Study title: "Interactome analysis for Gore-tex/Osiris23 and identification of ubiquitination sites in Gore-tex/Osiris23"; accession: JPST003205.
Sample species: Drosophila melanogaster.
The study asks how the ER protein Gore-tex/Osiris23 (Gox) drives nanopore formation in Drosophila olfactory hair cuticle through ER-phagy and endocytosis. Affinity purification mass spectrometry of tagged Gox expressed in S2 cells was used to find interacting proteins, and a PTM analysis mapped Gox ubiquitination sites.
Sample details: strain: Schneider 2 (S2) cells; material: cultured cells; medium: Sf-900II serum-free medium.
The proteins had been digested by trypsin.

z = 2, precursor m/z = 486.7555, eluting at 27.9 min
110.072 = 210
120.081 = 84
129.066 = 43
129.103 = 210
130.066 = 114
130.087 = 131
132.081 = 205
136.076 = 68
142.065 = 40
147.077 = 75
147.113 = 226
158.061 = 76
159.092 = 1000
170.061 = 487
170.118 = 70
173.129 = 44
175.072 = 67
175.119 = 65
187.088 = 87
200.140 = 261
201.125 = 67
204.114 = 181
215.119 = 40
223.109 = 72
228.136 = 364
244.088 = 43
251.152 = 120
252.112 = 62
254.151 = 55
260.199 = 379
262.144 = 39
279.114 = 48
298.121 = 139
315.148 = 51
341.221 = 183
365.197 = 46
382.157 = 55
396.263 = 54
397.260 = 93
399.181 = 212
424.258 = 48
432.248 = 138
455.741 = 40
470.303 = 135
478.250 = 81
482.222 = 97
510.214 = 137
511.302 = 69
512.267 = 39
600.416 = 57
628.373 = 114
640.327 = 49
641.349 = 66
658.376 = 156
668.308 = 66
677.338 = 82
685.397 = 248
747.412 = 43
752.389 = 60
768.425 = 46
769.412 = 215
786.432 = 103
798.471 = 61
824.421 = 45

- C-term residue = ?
  Lysine (K)

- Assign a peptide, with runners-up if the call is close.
    WQFNHLK, confident, 99%

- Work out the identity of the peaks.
  Imm-H = 110.07 | Imm-F = 120.08 | y1-H2O+ = 129.10 | y1-NH3+ = 130.09 | y1+ = 147.11 | Imm-W = 159.09 | y2+ = 260.20 | b2-NH3+ = 298.12 | b2+ = 315.15 | int(NHL) = 365.20 | y3+ = 397.26 | int(FNH) = 399.18 | precursor-NH3++ = 478.25 | y4+ = 511.30 | int(FNHL) = 512.27 | y5-NH3+ = 641.35 | y5+ = 658.38 | y6-NH3+ = 769.41 | y6+ = 786.43

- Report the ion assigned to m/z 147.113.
  The identity of the m/z 147.113 peak is y1+: the last residue (K), charge 1+.

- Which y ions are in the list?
  y1, y2, y3, y4, y5 and y6.

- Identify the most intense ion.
  m/z 159.092 is assigned as Imm-W, that is, the immonium ion of tryptophan.